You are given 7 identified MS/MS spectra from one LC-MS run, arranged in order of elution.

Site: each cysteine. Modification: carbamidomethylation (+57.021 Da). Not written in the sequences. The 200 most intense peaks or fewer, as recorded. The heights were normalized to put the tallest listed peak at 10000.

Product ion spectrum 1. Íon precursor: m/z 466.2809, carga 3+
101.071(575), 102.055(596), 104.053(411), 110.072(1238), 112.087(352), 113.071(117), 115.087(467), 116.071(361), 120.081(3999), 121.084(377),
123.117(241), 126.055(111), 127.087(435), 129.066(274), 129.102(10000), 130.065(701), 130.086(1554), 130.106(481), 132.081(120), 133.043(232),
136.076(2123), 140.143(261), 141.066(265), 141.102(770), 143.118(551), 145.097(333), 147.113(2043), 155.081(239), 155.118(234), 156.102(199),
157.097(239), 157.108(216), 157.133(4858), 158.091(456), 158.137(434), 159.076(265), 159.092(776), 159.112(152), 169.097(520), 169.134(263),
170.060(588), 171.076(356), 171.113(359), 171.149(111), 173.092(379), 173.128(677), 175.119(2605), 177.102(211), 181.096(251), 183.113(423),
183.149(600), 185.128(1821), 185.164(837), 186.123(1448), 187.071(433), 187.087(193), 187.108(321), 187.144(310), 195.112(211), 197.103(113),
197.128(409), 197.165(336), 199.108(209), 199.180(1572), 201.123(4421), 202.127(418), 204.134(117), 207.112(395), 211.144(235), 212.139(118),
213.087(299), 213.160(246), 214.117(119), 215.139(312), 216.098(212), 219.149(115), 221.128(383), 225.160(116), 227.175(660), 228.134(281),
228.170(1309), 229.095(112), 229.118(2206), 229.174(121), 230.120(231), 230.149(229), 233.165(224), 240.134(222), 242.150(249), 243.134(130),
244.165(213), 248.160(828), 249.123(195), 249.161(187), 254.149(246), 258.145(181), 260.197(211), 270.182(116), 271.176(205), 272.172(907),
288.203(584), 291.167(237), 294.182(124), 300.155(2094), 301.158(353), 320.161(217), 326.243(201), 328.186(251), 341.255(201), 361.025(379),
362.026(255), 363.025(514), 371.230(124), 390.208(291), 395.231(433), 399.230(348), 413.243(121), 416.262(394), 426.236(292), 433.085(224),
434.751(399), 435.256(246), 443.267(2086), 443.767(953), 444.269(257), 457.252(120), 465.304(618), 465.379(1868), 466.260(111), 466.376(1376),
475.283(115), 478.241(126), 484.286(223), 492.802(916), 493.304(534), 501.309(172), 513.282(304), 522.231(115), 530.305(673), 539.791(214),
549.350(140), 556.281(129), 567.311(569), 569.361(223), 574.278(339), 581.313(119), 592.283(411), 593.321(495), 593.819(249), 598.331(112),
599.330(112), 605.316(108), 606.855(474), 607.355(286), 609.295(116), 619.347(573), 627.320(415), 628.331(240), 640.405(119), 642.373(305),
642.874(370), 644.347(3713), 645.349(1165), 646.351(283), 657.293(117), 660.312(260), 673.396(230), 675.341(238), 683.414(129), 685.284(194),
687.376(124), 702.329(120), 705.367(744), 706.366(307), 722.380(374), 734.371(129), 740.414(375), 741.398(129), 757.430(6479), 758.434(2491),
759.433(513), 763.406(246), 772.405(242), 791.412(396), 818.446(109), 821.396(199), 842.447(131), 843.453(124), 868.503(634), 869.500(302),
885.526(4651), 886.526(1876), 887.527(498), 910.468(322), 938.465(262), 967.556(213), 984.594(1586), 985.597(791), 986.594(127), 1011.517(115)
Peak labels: 175.119: y_1; 288.203: y_2; 416.262: y_3; 530.305: y_4; 644.347: y_5; 757.430: y_6; 885.526: y_7; 443.267: y_7^2; 984.594: y_8; 492.802: y_8^2; 606.855: y_10^2; 642.373: y_11^2; 185.128: b_2; 300.155: b_3; 413.243: b_4; 640.405: b_6; 157.108: y_1-18; 158.091: y_1-17; 271.176: y_2-17; 513.282: y_4-17; 627.320: y_5-17; 868.503: y_7-17; 434.751: y_7-17^2; 484.286: y_8-17^2; 395.231: b_4-18; 157.133: a_2; 328.186: internal DIV; 341.255: internal IVK; 101.071: immonium Q; 112.087: immonium R-17; 158.137: a_2 iso1; 301.158: b_3 iso1; 435.256: y_7-17^2 iso1; 443.767: y_7^2 iso1; 444.269: y_7^2 iso2; 493.304: y_8^2 iso1; 607.355: y_10^2 iso1; 642.874: y_11^2 iso1; 645.349: y_5 iso1; 646.351: y_5 iso2; 758.434: y_6 iso1; 759.433: y_6 iso2; 869.500: y_7-17 iso1; 886.526: y_7 iso1; 887.527: y_7 iso2; 985.597: y_8 iso1; 986.594: y_8 iso2
Best match: LADIVKINNQLR (prob. 99%)
Theoretical neutral mass: 1395.8198 Da
Protein's organism: Homo sapiens
Order taken from the database: none

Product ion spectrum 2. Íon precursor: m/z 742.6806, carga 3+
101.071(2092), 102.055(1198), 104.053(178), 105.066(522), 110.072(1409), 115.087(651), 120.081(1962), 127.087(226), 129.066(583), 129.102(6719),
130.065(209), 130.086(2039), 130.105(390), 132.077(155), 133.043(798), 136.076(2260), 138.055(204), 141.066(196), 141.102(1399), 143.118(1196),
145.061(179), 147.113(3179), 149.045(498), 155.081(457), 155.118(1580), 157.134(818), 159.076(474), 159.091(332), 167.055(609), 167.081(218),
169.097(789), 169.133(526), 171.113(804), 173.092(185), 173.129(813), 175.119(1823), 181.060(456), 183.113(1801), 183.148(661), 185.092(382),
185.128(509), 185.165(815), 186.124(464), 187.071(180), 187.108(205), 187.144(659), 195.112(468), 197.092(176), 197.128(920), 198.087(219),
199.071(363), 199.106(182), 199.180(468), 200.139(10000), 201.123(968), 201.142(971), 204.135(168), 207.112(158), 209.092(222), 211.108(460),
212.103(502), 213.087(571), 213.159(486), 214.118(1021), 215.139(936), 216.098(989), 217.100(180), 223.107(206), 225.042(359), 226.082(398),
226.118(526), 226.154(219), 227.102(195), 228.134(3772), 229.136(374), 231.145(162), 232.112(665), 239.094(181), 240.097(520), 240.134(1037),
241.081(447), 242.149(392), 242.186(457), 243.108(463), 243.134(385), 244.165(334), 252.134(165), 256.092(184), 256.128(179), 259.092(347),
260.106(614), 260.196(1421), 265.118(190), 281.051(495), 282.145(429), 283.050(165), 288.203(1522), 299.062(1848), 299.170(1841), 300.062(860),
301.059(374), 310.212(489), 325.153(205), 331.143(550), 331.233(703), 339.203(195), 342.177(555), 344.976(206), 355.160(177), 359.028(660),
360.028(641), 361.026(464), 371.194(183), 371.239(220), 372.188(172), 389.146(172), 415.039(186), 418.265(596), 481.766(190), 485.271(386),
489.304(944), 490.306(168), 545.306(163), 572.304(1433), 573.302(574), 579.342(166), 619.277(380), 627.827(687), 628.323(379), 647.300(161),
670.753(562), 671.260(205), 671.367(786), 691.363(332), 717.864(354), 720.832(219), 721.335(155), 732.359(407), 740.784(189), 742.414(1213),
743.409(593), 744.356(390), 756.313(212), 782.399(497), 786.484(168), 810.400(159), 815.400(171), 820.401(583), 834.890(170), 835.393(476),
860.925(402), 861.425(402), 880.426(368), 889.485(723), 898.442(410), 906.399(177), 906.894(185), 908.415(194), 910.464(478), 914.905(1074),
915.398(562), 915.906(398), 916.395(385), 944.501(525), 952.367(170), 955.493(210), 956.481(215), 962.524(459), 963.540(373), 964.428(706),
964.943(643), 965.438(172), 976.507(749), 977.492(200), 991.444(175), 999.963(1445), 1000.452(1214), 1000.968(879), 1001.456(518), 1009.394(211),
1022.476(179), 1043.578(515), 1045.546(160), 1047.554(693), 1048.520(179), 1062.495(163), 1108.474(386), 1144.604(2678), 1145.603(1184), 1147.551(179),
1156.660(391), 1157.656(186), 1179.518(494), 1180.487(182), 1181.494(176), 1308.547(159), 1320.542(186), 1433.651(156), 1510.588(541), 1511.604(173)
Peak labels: 147.113: y_1; 260.196: y_2; 331.233: y_3; 418.265: y_4; 489.304: y_5; 691.363: y_7; 820.401: y_8; 1022.476: y_10; 647.300: y_12^2; 720.832: y_13^2; 834.890: y_15^2; 914.905: y_16^2; 964.428: y_17^2; 999.963: y_18^2; 228.134: b_2; 299.170: b_3; 129.102: y_1-18; 130.086: y_1-17; 242.186: y_2-18; 201.123: y_4-17^2; 906.399: y_16-17^2; 991.444: y_18-17^2; 211.108: b_2-17; 282.145: b_3-17; 200.139: a_2; 331.143: internal AVC; 389.146: internal CVE; 102.055: immonium E; 120.081: immonium F; 133.043: immonium C(cam); 130.105: y_1-18 iso1; 201.142: a_2 iso1; 229.136: b_2 iso1; 490.306: y_5 iso1; 721.335: y_13^2 iso1; 906.894: y_16-17^2 iso1
Best match: NIAVCVEFRDSDESDASALK (prob. 90%)
Theoretical neutral mass: 2225.0270 Da
Protein's organism: Homo sapiens
Order taken from the database: N1-I2, V6-E7, R9-D10, S11-D12, S14-D15

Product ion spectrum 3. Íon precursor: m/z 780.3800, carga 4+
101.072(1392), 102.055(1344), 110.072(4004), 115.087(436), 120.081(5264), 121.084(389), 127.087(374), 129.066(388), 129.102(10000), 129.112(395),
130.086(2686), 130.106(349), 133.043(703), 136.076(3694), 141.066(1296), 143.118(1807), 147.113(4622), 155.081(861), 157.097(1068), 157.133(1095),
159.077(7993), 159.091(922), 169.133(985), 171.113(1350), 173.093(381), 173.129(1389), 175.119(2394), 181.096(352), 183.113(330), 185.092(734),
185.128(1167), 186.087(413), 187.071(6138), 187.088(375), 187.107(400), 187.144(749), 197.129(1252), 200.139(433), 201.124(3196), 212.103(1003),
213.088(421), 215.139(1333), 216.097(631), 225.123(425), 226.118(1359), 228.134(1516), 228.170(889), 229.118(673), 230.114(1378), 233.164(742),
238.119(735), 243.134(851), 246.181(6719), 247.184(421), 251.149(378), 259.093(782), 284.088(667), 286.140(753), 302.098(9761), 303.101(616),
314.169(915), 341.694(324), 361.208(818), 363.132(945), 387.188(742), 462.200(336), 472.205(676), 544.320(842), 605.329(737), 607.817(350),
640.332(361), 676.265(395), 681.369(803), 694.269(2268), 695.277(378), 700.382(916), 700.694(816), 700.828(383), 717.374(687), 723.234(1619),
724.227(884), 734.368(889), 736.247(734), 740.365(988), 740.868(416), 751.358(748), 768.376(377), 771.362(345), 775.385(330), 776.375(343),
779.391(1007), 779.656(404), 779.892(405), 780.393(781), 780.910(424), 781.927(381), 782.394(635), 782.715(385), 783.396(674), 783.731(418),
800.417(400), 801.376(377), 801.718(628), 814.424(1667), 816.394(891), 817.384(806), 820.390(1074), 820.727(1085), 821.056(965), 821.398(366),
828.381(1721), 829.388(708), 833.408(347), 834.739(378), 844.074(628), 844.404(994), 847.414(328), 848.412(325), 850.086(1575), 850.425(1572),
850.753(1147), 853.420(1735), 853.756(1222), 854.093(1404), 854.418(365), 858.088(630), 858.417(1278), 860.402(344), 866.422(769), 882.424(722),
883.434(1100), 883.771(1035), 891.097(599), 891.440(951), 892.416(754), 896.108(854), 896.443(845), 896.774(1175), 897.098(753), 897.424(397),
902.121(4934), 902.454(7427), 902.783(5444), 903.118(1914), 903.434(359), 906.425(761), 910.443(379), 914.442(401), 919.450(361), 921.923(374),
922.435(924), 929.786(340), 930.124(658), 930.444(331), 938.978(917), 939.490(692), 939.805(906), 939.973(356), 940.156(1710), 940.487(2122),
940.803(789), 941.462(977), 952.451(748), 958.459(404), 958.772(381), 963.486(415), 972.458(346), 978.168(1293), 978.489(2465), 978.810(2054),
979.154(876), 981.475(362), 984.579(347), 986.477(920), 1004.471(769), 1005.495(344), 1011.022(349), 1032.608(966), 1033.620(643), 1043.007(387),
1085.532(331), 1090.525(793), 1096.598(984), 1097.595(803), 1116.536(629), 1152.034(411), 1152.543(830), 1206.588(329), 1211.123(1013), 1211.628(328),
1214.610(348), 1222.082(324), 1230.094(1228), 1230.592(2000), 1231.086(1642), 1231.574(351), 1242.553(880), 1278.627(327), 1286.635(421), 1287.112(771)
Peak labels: 147.113: y_1; 246.181: y_2; 361.208: y_3; 605.329: y_5; 734.368: y_6; 640.332: y_10^2; 740.365: y_12^2; 938.978: y_16^2; 783.396: y_20^3; 850.086: y_22^3; 902.121: y_24^3; 939.805: y_25^3; 978.168: y_26^3; 187.071: b_2; 302.098: b_3; 472.205: b_5; 771.362: b_8; 1242.553: b_12; 820.390: b_16^2; 882.424: b_24^3; 958.459: b_26^3; 129.102: y_1-18; 130.086: y_1-17; 228.170: y_2-18; 1230.094: y_21-18^2; 284.088: b_3-18; 159.077: a_2; 228.134: internal GVA; 286.140: internal DIG; 102.055: immonium E; 129.112: immonium R; 133.043: immonium C(cam); 130.106: y_1-18 iso1; 247.184: y_2 iso1; 303.101: b_3 iso1; 740.868: y_12^2 iso1; 783.731: y_20^3 iso1; 850.425: y_22^3 iso1; 850.753: y_22^3 iso2; 902.454: y_24^3 iso1; 902.783: y_24^3 iso2; 903.118: y_24^3 iso3; 1230.592: y_21-18^2 iso1; 1231.086: y_21-18^2 iso2
Best match: DADIGVAEAERDAGIREAECKKEMLDVK (prob. 90%)
Theoretical neutral mass: 3117.5071 Da
Protein's organism: Homo sapiens
Order taken from the database: D1-A2, A7-E8, A9-D12, A13-R16, E17-A18, E19-K22

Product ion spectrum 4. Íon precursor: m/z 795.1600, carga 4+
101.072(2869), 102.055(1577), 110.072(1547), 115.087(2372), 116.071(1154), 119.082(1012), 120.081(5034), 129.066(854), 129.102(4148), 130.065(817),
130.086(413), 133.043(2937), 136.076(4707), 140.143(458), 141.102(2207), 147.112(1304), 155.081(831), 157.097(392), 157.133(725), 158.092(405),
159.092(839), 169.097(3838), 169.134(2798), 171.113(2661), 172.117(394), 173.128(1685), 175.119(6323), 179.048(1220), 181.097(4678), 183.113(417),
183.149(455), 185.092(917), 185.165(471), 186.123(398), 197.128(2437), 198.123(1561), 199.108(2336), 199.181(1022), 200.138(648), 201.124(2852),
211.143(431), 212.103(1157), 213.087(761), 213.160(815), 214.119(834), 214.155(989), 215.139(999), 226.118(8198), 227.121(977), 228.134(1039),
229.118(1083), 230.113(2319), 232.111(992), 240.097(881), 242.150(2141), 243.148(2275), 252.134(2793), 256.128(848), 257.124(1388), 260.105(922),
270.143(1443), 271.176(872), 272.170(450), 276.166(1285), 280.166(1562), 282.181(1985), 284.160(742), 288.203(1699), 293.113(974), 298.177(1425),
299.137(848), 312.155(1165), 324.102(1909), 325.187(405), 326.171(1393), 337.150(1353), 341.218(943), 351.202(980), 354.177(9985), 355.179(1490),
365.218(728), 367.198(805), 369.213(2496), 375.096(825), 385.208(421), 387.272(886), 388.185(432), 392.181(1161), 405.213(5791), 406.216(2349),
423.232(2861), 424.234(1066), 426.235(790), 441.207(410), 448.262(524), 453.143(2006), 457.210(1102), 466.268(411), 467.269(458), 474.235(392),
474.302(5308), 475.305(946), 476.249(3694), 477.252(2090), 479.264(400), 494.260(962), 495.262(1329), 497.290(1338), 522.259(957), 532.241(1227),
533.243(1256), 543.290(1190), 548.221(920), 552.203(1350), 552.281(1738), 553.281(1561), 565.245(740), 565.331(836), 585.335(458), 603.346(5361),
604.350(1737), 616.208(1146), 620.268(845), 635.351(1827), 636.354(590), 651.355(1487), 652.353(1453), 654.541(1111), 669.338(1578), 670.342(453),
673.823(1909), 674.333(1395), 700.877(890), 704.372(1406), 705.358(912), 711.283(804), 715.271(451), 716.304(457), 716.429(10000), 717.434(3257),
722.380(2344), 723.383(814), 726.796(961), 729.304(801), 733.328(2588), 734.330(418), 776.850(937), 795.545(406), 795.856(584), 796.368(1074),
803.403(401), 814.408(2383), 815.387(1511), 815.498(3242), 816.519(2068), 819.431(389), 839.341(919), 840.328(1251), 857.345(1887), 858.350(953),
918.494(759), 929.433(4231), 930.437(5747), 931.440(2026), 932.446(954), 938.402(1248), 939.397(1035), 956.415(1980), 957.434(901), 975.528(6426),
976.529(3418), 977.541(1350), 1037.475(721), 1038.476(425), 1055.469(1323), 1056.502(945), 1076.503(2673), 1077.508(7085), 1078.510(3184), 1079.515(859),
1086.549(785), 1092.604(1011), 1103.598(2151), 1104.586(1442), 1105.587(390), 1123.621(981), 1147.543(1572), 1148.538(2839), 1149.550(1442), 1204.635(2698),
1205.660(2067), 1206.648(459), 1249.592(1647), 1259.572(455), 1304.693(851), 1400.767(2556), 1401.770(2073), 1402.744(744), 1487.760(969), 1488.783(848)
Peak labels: 175.119: y_1; 288.203: y_2; 387.272: y_3; 474.302: y_4; 603.346: y_5; 716.429: y_6; 815.498: y_7; 975.528: y_8; 1204.635: y_10; 1400.767: y_12; 700.877: y_12^2; 242.150: b_2; 405.213: b_3; 565.245: b_4; 857.345: b_6; 956.415: b_7; 158.092: y_1-17; 271.176: y_2-17; 585.335: y_5-18; 479.264: y_8-18^2; 543.290: y_9-18^2; 388.185: b_3-17; 548.221: b_4-17; 711.283: b_5-17; 839.341: b_6-18; 840.328: b_6-17; 938.402: b_7-18; 1037.475: b_8-18; 101.072: a_1; 214.155: a_2; 280.166: internal LSP-18; 282.181: internal PAL; 284.160: internal SPV; 298.177: internal LSP; 325.187: internal VPQ; 354.177: internal PQQ; 369.213: internal PALS; 385.208: internal SPVT; 392.181: internal YEV; 426.235: internal PVTQ; 453.143: internal CYE; 466.268: internal PALSP; 565.331: internal PALSPV; 616.208: internal YCYE; 635.351: internal PQQPAL; 102.055: immonium E; 133.043: immonium C(cam); 136.076: immonium Y; 355.179: internal PQQ iso1; 406.216: b_3 iso1; 475.305: y_4 iso1; 604.350: y_5 iso1; 636.354: internal PQQPAL iso1; 717.434: y_6 iso1; 858.350: b_6 iso1; 939.397: b_7-18 iso1; 976.529: y_8 iso1; 1038.476: b_8-18 iso1; 1401.770: y_12 iso1
Best match: QLYCYEVVPQQPALSPVTQCVLESVLR picked at isotope +1 (prob. 90%)
Theoretical neutral mass: 3175.6046 Da
Protein's organism: Homo sapiens
Order taken from the database: Q1-L2, Y5-E6, V8-S15, P16-V17, T18-Q19

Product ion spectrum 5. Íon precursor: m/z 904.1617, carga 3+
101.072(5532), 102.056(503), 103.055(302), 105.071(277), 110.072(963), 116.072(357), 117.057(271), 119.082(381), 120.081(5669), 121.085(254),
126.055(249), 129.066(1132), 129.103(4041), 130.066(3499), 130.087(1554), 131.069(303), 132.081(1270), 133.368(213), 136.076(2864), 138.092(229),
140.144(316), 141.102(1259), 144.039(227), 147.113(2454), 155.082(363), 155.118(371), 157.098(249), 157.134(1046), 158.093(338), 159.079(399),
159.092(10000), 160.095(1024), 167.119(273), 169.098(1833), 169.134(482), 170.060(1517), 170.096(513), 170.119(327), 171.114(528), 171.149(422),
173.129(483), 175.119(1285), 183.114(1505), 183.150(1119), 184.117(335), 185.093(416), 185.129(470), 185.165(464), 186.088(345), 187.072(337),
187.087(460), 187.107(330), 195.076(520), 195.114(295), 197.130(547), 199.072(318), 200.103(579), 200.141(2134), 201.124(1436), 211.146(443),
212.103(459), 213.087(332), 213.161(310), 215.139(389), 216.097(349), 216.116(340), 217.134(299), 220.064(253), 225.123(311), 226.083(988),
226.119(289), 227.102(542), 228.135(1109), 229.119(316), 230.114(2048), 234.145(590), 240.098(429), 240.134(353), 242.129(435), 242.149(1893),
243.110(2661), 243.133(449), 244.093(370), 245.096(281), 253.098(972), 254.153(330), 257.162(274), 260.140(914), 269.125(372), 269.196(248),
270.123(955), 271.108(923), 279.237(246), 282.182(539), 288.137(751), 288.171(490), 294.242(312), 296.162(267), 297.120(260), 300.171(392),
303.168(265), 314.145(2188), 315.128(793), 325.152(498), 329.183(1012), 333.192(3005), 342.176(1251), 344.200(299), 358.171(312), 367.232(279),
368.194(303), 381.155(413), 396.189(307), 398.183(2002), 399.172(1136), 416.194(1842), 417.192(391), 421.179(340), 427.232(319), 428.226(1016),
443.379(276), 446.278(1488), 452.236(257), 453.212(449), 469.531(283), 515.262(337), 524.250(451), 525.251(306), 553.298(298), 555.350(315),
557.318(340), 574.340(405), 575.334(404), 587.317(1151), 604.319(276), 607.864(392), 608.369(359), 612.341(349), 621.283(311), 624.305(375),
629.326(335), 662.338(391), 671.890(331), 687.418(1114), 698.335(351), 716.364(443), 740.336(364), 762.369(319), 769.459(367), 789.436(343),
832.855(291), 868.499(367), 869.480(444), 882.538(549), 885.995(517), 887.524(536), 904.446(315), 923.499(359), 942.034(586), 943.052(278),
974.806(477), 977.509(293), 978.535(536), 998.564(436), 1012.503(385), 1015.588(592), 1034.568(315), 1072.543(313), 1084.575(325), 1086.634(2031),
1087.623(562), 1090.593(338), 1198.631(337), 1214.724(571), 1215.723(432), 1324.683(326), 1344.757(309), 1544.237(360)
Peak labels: 147.113: y_1; 333.192: y_2; 446.278: y_3; 574.340: y_4; 687.418: y_5; 887.524: y_7; 1015.588: y_8; 1086.634: y_9; 1214.724: y_10; 607.864: y_10^2; 671.890: y_11^2; 942.034: y_16^2; 288.137: b_2; 416.194: b_3; 515.262: b_4; 1012.503: b_9; 129.103: y_1-18; 130.087: y_1-17; 557.318: y_4-17; 998.564: y_8-17; 270.123: b_2-18; 398.183: b_3-18; 399.172: b_3-17; 740.336: b_6-17; 260.140: a_2; 314.145: internal NQA; 315.128: internal ADQ; 329.183: internal TQV; 342.176: internal QVN; 427.232: internal NQAI; 428.226: internal QLW; 101.072: immonium Q; 159.092: immonium W; 160.095: immonium W iso1; 608.369: y_10^2 iso1; 1215.723: y_10 iso1
Best match: WTQVNQAIADQLQKAQSLLQLWK (prob. 99%)
Theoretical neutral mass: 2709.4602 Da
Protein's organism: Homo sapiens
Order taken from the database: W1-T2, N5-A7, I8-A9, D10-L12, S17-L18

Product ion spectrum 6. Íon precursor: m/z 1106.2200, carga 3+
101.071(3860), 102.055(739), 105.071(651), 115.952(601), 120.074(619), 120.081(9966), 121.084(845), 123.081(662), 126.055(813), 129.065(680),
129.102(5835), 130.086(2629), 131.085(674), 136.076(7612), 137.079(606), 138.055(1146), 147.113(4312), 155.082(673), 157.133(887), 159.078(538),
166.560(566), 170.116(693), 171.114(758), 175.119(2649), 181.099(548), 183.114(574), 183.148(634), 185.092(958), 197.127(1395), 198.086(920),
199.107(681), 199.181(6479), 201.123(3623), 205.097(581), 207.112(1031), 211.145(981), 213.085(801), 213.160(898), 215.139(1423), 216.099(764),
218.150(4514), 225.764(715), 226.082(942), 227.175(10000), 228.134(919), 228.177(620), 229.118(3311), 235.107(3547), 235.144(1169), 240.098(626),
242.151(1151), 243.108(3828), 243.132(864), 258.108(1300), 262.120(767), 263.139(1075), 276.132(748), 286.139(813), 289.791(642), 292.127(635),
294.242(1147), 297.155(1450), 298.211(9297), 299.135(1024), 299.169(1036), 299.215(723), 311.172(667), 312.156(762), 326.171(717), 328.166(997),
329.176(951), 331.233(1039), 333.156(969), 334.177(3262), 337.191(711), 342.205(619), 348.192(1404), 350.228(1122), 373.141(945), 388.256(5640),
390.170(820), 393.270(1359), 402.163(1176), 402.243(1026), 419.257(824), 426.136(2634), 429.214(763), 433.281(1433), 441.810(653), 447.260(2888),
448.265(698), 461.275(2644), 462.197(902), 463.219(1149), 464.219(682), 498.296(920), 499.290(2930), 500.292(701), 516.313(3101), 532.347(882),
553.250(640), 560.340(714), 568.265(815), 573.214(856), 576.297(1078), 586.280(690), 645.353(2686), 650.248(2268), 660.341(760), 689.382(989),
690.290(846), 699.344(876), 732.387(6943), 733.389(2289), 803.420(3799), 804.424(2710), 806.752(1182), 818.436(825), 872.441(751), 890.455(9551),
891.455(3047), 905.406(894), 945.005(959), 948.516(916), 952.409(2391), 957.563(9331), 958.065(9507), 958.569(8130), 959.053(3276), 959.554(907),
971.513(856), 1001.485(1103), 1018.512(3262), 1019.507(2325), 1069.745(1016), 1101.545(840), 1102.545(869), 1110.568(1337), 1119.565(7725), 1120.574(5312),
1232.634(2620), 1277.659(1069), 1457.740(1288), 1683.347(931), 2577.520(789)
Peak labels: 147.113: y_1; 218.150: y_2; 331.233: y_3; 388.256: y_4; 516.313: y_5; 645.353: y_6; 732.387: y_7; 803.420: y_8; 890.455: y_9; 1018.512: y_10; 1119.565: y_11; 1232.634: y_12; 227.175: b_2; 298.211: b_3; 461.275: b_4; 560.340: b_5; 689.382: b_6; 129.102: y_1-18; 130.086: y_1-17; 201.123: y_2-17; 499.290: y_5-17; 872.441: y_9-18; 1001.485: y_10-17; 1101.545: y_11-18; 1102.545: y_11-17; 199.181: a_2; 433.281: a_4; 532.347: a_5; 159.078: internal SA; 171.114: internal GL; 197.127: internal LT-18; 198.086: internal NT-18; 205.097: internal GF; 207.112: internal AY-28; 215.139: internal LT; 216.099: internal NT; 228.134: internal LN; 229.118: internal VE; 235.107: internal AY; 235.144: internal YV-28; 240.098: internal QE-18; 242.151: internal QL; 243.108: internal NQ; 258.108: internal QE; 262.120: internal FN; 263.139: internal YV; 276.132: internal FQ; 286.139: internal VEG; 299.169: internal QGL; 333.156: internal GFQ; 334.177: internal AYV; 348.192: internal LAY; 402.163: internal SEQG; 447.260: internal LAYV; 462.197: internal EGFQ; 463.219: internal AYVE; 101.071: immonium Q; 102.055: immonium E; 120.081: immonium F; 136.076: immonium Y; 121.084: immonium F iso1; 137.079: immonium Y iso1; 228.177: b_2 iso1; 299.215: b_3 iso1; 448.265: internal LAYV iso1; 464.219: internal AYVE iso1; 500.292: y_5-17 iso1; 733.389: y_7 iso1; 804.424: y_8 iso1; 891.455: y_9 iso1; 1019.507: y_10 iso1; 1120.574: y_11 iso1
Best match: LLAYVEGFQEDLNTTFNQLTQSASEQGLAK picked at isotope +1 (prob. 90%)
Theoretical neutral mass: 3314.6307 Da
Protein's organism: Homo sapiens
Order taken from the database: G7-Q18

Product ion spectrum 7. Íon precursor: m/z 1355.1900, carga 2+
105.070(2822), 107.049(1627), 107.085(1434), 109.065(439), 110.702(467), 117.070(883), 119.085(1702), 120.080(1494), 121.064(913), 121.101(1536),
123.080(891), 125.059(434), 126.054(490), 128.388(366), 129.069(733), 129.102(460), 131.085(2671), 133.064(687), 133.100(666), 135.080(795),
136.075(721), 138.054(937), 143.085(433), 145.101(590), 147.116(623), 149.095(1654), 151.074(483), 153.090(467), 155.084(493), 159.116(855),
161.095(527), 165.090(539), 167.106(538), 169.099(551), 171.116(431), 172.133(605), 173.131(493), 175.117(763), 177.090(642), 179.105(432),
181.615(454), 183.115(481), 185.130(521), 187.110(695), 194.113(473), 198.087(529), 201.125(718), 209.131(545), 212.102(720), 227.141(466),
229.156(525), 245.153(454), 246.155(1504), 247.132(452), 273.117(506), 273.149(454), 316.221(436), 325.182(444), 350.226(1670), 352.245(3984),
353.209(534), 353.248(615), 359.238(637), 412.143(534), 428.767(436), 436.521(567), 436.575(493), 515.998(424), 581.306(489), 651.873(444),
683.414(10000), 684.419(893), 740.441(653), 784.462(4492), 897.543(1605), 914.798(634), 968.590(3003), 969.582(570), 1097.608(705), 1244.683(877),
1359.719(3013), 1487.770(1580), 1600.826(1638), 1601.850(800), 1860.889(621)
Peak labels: 175.117: y_1; 246.155: y_2; 359.238: y_3; 683.414: y_6; 784.462: y_7; 897.543: y_8; 968.590: y_9; 1097.608: y_10; 1244.683: y_11; 1359.719: y_12; 1487.770: y_13; 273.117: internal GNT; 325.182: internal PNL; 120.080: immonium F; 684.419: y_6 iso1
Best match: ILGNTFGM[+15.9949]CVLQDFEALTPNLLAR (prob. 90%)
Theoretical neutral mass: 2708.3666 Da
Protein's organism: Homo sapiens
Order taken from the database: I1-L11, P19-L21

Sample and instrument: The material is from Homo sapiens. Sample conditions: material: peripheral blood mononuclear cells; treatment: untreated control; extract: nuclear proteins; method: Q Exactive LC-MS/MS. The protein sample was treated with trypsin for digestion. For these spectra the fragmentation method was HCD.